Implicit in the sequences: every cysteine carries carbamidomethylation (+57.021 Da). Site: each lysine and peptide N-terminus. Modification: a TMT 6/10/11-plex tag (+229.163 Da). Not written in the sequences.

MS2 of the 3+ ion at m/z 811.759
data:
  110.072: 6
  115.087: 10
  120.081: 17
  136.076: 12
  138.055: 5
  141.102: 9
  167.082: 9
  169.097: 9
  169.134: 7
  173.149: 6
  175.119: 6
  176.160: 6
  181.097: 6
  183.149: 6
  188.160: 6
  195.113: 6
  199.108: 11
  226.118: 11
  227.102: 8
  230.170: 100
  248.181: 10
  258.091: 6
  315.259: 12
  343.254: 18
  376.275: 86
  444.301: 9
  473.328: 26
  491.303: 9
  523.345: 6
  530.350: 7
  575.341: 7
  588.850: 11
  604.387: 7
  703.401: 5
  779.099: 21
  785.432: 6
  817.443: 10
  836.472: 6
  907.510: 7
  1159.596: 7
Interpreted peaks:
m/z 376.275: y(1)
m/z 491.303: y(2)
m/z 604.387: y(3)
m/z 343.254: b(1)
m/z 444.301: b(2)
m/z 575.341: b(3)
m/z 703.401: b(4)
m/z 817.443: b(5)
m/z 1159.596: b(8)
m/z 836.472: y(5)-H3PO4
m/z 907.510: y(6)-H3PO4
m/z 588.850: y(8)-H3PO4^2
m/z 315.259: a(1)
m/z 779.099: p-H3PO4^3
m/z 136.076: imm(Y)
m/z 230.170: whole tag
Top hit: LTMQNLNDRLAS[Phospho]YLDK, fair; alternatively ITMQNLNDRLAS[Phospho]YLDK, speculative
Precursor neutral mass: 2432.255 Da

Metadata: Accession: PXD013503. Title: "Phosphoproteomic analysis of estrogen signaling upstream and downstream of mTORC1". The biological source of the sample is Homo sapiens. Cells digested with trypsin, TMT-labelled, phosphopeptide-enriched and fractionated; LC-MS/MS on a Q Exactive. Conditions of this sample: strain: MCF-7; material: cells; mixed conditions: estrogen; estrogen plus rapamycin. The instrument in this experiment was Q Exactive.